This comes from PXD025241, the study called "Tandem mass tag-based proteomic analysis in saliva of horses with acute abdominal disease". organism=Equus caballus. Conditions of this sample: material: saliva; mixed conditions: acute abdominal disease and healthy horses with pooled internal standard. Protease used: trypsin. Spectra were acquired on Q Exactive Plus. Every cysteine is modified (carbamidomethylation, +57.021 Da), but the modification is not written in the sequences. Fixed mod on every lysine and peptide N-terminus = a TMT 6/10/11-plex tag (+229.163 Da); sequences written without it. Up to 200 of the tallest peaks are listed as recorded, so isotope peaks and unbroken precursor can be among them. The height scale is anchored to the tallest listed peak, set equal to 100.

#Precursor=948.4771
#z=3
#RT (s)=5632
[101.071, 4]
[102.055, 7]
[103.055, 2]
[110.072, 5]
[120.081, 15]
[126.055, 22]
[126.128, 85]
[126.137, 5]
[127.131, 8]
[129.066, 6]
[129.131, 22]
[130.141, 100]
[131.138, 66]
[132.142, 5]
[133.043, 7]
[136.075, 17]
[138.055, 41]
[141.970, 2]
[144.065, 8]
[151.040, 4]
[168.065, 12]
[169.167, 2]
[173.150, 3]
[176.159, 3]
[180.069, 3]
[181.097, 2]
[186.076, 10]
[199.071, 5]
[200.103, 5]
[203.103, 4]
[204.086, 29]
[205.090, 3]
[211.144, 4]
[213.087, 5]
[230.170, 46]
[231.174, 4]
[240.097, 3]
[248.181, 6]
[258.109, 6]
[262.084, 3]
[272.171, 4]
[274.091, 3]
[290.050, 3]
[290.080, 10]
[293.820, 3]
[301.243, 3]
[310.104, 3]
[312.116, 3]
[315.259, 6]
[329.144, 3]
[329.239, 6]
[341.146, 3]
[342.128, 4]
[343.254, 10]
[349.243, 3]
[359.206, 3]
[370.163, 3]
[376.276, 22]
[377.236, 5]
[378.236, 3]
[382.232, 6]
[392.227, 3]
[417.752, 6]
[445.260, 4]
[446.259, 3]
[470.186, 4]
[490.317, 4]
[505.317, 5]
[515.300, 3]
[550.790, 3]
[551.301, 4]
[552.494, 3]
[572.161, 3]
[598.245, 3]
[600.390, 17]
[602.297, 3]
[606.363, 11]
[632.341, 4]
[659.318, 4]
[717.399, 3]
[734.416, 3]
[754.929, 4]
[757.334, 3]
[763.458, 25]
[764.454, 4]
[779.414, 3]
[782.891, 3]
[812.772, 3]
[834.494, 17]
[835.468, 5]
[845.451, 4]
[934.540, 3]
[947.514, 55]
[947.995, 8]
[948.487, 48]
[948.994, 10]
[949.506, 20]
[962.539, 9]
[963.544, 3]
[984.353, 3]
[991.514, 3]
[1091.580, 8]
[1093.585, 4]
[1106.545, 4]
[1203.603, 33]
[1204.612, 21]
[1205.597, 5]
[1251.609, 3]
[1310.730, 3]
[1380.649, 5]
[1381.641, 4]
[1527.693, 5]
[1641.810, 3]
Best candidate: VTGLYAQECEFIPDEQQTEK
Estimated confidence: 99%
Modifications: only the fixed ones
Chemical formula: C119[13C]8H197N27[15N]2O42S
Monoisotopic mass: 2842.4101 Da
Share of listed intensity explained: 55%
Annotation: 101.071 is Imm-Q, 102.055 is Imm-E, 120.081 is Imm-F, 126.128 is reporter, 126.137 is reporter, 127.131 is reporter, 129.131 is reporter, 130.141 is reporter, 131.138 is reporter, 132.142 is reporter M+1, 133.043 is Imm-C(cam), 136.075 is Imm-Y, 230.170 is whole tag, 231.174 is whole tag M+1, 301.243 is a1, 329.144 is int(AQE), 329.239 is b1, 342.128 is int(PDE), 359.206 is y4-NH3^2, 376.276 is y1, 470.186 is int(PDEQ), 505.317 is y2, 598.245 is int(PDEQQ), 600.390 is b4, 602.297 is y8^2, 606.363 is y3, 717.399 is y4-NH3, 734.416 is y4, 763.458 is b5, 834.494 is b6, 845.451 is y5-NH3, 962.539 is b7, 963.544 is b7 M+1, 991.514 is y6, 1091.580 is b8, 1106.545 is y7, 1203.603 is y8, 1204.612 is y8 M+1, 1251.609 is b9, 1380.649 is b10, 1381.641 is b10 M+1